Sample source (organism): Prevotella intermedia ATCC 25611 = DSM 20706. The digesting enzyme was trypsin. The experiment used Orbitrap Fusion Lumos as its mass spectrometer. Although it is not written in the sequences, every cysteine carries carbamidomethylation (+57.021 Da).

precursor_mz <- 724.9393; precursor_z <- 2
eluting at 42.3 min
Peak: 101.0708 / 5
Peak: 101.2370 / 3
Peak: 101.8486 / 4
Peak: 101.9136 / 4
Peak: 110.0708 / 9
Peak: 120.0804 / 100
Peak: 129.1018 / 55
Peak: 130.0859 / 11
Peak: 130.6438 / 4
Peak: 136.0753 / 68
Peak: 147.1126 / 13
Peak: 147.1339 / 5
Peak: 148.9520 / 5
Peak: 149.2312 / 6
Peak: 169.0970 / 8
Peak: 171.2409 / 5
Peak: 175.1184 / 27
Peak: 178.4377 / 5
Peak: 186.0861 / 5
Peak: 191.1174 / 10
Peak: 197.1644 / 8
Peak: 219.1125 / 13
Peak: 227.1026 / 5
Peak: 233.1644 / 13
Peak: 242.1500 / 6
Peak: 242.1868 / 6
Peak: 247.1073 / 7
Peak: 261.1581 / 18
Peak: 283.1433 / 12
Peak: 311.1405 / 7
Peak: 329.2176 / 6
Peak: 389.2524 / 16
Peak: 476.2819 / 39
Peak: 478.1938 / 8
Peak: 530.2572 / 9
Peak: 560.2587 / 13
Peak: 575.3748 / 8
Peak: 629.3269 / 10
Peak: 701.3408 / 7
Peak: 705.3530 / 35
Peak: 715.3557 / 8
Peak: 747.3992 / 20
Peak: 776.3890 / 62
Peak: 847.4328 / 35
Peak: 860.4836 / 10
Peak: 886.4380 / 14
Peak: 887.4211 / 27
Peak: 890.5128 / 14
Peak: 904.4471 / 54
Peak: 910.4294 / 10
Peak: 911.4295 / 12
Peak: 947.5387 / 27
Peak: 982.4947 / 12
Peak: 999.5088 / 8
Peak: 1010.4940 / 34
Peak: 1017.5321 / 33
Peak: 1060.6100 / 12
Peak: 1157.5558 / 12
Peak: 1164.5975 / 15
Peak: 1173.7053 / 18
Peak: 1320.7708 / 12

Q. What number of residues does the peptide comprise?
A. 13 residues.

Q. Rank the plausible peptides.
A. KFLLGSVELTTLK
Match confidence: 99%

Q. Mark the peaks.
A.
147.1126,y1
575.3748,y5
890.5128,y8
947.5387,y9
1060.6100,y10
1173.7053,y11
1320.7708,y12
389.2524,b3
129.1018,y1-H2O
130.0859,y1-NH3
242.1868,y2-H2O
120.0804,F immonium